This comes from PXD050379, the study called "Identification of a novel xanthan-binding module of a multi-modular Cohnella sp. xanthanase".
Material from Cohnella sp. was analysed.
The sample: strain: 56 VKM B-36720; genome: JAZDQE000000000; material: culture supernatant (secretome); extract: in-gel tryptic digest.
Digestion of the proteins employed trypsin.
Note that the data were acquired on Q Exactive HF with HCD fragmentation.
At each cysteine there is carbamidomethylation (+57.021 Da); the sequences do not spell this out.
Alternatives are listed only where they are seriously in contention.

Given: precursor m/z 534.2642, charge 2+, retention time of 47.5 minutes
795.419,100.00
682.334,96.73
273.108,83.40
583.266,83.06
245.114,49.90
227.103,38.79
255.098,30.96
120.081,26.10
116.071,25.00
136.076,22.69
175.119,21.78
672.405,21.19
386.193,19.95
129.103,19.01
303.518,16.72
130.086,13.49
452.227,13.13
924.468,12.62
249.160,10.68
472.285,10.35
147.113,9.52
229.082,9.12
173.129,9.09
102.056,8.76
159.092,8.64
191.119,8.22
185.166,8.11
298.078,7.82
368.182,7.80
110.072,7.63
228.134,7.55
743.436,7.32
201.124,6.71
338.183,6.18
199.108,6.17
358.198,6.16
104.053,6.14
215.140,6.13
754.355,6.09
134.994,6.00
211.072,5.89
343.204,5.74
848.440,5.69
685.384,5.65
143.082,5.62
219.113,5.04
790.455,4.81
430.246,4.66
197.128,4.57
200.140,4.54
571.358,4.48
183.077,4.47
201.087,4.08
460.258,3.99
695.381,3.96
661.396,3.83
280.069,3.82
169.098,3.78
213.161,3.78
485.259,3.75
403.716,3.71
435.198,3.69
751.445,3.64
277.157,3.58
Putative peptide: [Acetyl]-TELVMNYR
Confidence: leaning
Fragment ions: E immonium at 102.06, M immonium at 104.05, a1 at 116.07, Y immonium at 136.08, y1 at 175.12, int LV-CO at 185.17, int LV at 213.16, a2 at 245.11, b2-H2O at 255.10, b2 at 273.11, y2 at 338.18, a3 at 358.20, b3-H2O at 368.18, b3 at 386.19, y3-NH3 at 435.20, y3 at 452.23, b4 at 485.26, y4 at 583.27, y5 at 682.33, y6 at 795.42, y7 at 924.47